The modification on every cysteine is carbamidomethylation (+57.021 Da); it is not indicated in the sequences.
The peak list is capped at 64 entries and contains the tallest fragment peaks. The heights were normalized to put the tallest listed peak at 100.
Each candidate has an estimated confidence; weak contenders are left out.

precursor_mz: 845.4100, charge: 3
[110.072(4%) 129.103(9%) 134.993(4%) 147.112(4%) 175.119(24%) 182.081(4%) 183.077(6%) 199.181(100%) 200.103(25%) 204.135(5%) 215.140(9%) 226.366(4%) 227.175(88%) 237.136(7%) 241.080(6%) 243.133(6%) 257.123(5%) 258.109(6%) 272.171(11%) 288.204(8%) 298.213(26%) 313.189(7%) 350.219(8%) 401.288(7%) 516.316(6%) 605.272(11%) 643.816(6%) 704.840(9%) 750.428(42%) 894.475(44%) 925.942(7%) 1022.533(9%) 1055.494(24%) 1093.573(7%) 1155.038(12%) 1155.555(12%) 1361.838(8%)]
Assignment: ILAQEEDDVLGEEAQGSPHDIIR [very likely, 90%]
Mods: none
Formula: C107H172N30O41
Calculated monoisotopic mass: 2533.2296 Da
Share of listed intensity explained: 73%
Cleavages seen: 12 of 22
Species: Homo sapiens
Observed mass: 2533.208 Da
Residues the ladder does not order: Q4-E6, D7-L10, G11-E13, G16-S17, P18-H19
What each peak is: 110.072: immonium H | 175.119: y1 | 199.181: a2 | 200.103: internal-AQ | 227.175: b2 | 257.123: internal-AQG | 258.109: internal-QE | 288.204: y2 | 298.213: b3 | 313.189: internal-LAQ | 401.288: y3 | 516.316: y4 | 704.840: y13^2 | 750.428: y6 | 894.475: y8 | 925.942: y17^2 | 1022.533: y9 | 1093.573: y10

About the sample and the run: Material from Homo sapiens was analysed. These are HCD spectra.